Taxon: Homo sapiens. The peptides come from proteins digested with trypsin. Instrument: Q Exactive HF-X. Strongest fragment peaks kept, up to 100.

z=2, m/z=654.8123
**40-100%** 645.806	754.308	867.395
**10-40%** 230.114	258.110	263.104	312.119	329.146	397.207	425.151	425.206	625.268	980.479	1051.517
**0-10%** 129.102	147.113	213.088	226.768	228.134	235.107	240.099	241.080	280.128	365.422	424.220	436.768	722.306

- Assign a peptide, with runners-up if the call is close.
  QEALIESLC[Methylthio]EK
Match probability: 0.99

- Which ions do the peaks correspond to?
  129.102 is y1-H2O; 147.113 is y1; 230.114 is a2; 240.099 is b2-H2O; 241.080 is b2-NH3; 258.110 is b2; 312.119 is b3-NH3; 329.146 is b3; 424.220 is b4-H2O; 425.151 is y3; 425.206 is b4-NH3; 625.268 is y5; 645.806 is p-H2O++; 754.308 is y6; 867.395 is y7; 980.479 is y8; 1051.517 is y9

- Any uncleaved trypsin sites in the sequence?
  Count: 0.